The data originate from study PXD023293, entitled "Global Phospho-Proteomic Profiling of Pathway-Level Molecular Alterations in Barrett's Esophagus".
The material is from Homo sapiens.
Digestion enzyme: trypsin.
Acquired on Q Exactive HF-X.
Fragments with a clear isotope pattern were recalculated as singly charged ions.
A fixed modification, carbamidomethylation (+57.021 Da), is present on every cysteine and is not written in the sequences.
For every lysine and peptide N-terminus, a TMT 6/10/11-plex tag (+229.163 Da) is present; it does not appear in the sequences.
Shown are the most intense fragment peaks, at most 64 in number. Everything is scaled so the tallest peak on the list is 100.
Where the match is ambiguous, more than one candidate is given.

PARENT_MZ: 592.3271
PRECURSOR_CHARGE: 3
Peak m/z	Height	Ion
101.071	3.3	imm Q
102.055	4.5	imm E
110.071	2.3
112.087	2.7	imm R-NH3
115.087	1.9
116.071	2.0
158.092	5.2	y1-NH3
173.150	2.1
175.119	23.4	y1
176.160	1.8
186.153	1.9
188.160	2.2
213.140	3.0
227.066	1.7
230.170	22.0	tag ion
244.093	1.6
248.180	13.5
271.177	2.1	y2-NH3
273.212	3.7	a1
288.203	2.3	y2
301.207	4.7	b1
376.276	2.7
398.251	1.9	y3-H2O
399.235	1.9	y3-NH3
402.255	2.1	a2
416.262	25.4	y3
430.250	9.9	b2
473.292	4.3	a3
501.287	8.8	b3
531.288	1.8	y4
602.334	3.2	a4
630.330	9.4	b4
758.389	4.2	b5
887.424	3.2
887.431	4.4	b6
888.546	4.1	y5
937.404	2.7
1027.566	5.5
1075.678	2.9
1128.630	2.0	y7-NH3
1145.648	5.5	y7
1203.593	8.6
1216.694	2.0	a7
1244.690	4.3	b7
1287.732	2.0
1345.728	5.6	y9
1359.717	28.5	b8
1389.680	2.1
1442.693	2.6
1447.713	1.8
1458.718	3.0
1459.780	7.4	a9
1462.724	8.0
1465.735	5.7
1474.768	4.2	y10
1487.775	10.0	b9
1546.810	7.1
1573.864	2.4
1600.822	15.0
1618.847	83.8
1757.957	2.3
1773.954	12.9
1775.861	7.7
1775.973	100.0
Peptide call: AEAEQEKDQLR [99%]
PTMs: only the fixed ones
Formula: C69[13C]8H129N19[15N]2O26
Precursor mass error: -1.8 ppm
Share of listed intensity explained: 42%
Bonds covered: 10 of 10
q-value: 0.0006
Source protein: Optineurin (OPTN, Q96CV9)
Location: 134-144
Stretches of unproven order: none